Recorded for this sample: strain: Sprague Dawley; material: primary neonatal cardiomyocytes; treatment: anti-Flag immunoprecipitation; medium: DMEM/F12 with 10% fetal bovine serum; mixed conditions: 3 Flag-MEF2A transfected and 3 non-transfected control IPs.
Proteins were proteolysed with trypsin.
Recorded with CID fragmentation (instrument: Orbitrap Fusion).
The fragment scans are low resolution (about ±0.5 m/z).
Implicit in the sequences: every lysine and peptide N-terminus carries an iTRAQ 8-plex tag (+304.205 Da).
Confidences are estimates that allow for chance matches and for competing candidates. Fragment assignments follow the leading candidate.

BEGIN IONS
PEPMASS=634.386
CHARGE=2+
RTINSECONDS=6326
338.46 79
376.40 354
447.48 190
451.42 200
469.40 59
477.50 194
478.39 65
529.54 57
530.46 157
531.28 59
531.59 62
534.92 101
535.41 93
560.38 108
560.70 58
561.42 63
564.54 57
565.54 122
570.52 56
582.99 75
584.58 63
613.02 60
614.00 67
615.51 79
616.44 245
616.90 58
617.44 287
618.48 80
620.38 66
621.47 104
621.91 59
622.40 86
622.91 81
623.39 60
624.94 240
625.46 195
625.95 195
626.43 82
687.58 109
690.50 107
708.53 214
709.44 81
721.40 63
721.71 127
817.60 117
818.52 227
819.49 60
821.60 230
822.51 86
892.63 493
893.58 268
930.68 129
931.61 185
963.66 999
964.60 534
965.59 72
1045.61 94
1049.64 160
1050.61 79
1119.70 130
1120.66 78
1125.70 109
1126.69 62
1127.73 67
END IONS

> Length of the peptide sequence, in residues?
9 residues.

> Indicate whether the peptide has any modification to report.
No.

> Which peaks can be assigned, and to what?
y3 +LYR = 451.42; y4 +L = 564.54; y5 +G = 621.47; y6 +S = 708.53; y7 +L = 821.60; y8 +A = 892.63; b1 +A = 376.40; b2 +A = 447.48; b3 +L = 560.38; b6 +SGL = 817.60; b7 +L = 930.68; y6-H2O = 690.50; p-H2O^2+ = 625.46; y6 iso1 = 709.44; y7 iso1 = 822.51; y8 iso1 = 893.58

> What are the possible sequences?
AALSGLLYR
P(correct): 99%
Other possibilities: none